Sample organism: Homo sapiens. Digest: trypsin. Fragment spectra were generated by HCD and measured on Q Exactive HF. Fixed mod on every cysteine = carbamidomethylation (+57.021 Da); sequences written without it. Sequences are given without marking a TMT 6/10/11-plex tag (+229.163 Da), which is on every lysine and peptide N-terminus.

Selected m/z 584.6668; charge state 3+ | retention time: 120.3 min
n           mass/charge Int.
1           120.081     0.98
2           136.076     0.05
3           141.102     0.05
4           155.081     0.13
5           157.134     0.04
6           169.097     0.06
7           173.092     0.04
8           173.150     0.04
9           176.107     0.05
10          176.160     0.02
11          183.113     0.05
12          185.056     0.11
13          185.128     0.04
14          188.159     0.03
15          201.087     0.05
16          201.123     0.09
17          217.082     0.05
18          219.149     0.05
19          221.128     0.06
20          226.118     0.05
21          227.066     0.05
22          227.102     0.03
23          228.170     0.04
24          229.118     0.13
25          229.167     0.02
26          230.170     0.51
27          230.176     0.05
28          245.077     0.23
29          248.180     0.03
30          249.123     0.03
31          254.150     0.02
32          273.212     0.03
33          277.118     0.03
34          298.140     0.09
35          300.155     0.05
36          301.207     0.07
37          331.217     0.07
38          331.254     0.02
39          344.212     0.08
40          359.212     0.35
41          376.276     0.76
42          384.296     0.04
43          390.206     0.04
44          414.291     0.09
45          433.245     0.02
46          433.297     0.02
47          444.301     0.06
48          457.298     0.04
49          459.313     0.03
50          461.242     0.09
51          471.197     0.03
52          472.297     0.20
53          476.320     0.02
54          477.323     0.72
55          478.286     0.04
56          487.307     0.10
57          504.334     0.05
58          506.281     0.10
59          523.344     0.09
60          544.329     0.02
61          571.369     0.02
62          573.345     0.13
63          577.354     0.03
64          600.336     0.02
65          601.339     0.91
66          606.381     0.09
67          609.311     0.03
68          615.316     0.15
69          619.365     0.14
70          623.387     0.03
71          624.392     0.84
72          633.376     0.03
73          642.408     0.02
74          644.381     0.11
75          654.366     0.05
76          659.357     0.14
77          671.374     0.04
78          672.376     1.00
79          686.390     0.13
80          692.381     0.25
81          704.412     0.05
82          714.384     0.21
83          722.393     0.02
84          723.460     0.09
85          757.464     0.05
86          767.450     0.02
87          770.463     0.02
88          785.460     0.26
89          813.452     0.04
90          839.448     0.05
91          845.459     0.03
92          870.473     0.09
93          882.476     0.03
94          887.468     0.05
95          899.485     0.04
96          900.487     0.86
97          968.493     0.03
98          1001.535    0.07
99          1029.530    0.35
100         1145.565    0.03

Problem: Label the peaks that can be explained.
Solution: 120.081 immonium F, 157.134 internal AL-CO, 173.092 internal EA-CO, 185.128 internal AL, 201.087 internal EA, 201.123 internal LD-CO, 217.082 internal DE-CO, 221.128 internal FT-CO, 227.066 internal DE-H2O, 229.118 internal LD, 230.170 whole tag, 245.077 internal DE, 249.123 internal FT, 300.155 internal ALD, 331.217 a1+, 359.212 b1+, 376.276 y1+, 444.301 a2+, 459.313 y2-H2O+, 472.297 b2+, 477.323 y2+, 573.345 a3+, 601.339 b3+, 606.381 y3-H2O+, 624.392 y3+, 644.381 a4+, 654.366 b4-H2O+, 672.376 b4+, 723.460 y4+, 757.464 a5+, 767.450 b5-H2O+, 785.460 b5+, 882.476 b6-H2O+, 900.487 b6+, 1001.535 a7+, 1029.530 b7+

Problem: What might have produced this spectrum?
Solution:
1. ELEALDEVFTK - 99%

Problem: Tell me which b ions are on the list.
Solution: b1, b2, b3, b4, b5, b6 and b7.

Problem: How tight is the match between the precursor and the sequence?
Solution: Theoretical m/z = 584.6659, thus error = +1.5 ppm.